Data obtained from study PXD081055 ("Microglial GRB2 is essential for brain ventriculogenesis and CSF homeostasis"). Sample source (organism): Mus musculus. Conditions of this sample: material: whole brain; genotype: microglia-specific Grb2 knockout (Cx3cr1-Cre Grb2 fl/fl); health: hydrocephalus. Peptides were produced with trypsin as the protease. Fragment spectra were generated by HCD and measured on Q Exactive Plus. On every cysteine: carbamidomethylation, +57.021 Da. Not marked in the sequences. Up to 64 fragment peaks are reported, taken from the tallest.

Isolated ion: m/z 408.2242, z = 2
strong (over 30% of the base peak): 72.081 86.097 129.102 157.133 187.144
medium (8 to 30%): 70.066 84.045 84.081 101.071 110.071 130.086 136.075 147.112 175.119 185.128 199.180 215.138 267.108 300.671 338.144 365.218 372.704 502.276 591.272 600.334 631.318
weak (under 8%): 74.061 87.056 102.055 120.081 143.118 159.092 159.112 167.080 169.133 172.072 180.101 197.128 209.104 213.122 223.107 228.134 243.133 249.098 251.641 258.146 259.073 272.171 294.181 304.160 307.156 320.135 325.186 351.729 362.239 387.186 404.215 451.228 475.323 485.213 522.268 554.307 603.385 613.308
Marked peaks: 86.097: imm. L/I; 157.133: a2; 129.102: y1-H2O; 84.081: imm. K-NH3; 147.112: y1; 110.071: imm. H; 130.086: y1-NH3; 631.318: y5; 185.128: b2; 338.144: internal EHA; 365.218: y3; 502.276: y4; 372.704: y6^2; 215.138: internal LE-CO; 267.108: internal EH; 84.045: imm. E-H2O; 120.081: imm. F; 294.181: y2; 209.104: internal HA; 613.308: y5-H2O; 102.055: imm. E; 320.135: internal EHA-H2O; 522.268: b5; 249.098: internal EH-H2O; 451.228: b4; 485.213: internal EHAF; 251.641: y4^2; 243.133: internal LE; 307.156: y5-H2O^2
Suggested sequence: ALEHAFK - 0.99
Formula: C38H58N10O10 | Precursor mass error: +0.1 ppm | Intensity explained: 63% | Cleavages seen: 6 of 6 | Protein's organism: Mus musculus